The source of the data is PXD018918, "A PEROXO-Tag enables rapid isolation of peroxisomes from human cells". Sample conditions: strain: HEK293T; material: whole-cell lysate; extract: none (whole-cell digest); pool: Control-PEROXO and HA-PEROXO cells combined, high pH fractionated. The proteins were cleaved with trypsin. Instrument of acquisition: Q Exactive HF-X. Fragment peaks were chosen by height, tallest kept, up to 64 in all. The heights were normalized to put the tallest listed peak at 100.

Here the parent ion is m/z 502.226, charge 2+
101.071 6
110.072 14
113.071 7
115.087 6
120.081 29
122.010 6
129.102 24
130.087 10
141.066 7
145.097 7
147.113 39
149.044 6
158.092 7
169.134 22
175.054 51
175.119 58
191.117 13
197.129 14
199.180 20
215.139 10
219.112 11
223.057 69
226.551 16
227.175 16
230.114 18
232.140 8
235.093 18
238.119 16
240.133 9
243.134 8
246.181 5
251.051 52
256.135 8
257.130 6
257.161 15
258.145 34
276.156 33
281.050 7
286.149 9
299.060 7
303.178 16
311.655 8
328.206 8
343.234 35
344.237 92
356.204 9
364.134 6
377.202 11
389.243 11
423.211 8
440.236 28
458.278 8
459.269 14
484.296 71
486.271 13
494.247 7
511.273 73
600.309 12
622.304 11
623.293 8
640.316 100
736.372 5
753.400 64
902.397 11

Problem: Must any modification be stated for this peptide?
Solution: Affirmative: methylthio (MMTS) blocking on C2.

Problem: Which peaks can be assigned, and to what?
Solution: y1 +R = 175.119, y2 +Q = 303.178, y3 +H = 440.236, y4 +A = 511.273, y5 +E = 640.316, y6 +I = 753.400, y6++ = 377.202, y7 +C(+45.99) = 902.397, b2 +TC(+45.99) = 251.051, b3 +I = 364.134, y1-NH3 = 158.092, y2-NH3 = 286.149, y3-NH3 = 423.211, y4-NH3 = 494.247, y5-H2O = 622.304, y5-NH3 = 623.293, y5-H2O++ = 311.655, y6-NH3 = 736.372, a2 = 223.057, internal IE-CO = 215.139, internal IE = 243.134, Imm-Q = 101.071, Imm-H = 110.072

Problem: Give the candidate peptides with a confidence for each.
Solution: TC(+45.99)IEAHQR - high, 99%